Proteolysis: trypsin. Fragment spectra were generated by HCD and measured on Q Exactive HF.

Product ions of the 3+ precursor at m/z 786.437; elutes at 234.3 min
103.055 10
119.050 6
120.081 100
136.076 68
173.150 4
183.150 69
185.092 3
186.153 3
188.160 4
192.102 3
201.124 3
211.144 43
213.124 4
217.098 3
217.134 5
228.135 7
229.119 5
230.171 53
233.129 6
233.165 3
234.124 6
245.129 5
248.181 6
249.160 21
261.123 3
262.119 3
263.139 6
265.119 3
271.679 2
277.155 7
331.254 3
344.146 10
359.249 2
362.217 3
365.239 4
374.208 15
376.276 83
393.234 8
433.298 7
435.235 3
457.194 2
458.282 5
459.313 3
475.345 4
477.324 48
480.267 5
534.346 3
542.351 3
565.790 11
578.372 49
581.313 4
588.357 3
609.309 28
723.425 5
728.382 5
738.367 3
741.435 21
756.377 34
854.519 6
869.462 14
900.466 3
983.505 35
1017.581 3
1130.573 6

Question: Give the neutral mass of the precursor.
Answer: Neutral mass: 2356.289 Da; formula: (m/z − 1.00728) × 3.

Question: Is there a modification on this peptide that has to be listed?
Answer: Yes. Modification(s): a TMT 6/10/11-plex tag on the N-terminus and a TMT 6/10/11-plex tag on K15.

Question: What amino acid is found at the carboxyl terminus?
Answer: Lysine, K.

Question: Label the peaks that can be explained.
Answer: 376.276 y1 +K(+229.16); 477.324 y2 +T; 578.372 y3 +T; 741.435 y4 +Y; 854.519 y5 +L; 1017.581 y6 +Y; 393.234 b1 +(+229.16)-Y; 480.267 b2 +S; 609.309 b3 +E; 756.377 b4 +F; 869.462 b5 +I; 983.505 b6 +N; 1130.573 b7 +F; 359.249 y1-NH3; 459.313 y2-H2O; 723.425 y4-H2O; 362.217 y4-H2O^2; 738.367 b4-H2O; 365.239 a1; 581.313 a3; 728.382 a4; 183.150 internal-PI-CO; 211.144 internal-PI; 217.134 internal-FP-CO; 228.135 internal-IN; 234.124 internal-NF-CO; 245.129 internal-FP; 249.160 internal-IY-CO; 262.119 internal-NF; 265.119 internal-YT; 277.155 internal-IY; 374.208 internal-PIY; 120.081 immonium F; 136.076 immonium Y; 230.171 intact tag

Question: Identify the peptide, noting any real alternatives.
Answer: (+229.16)-YSEFINFPIYLYTTK(+229.16)
P(correct): 99%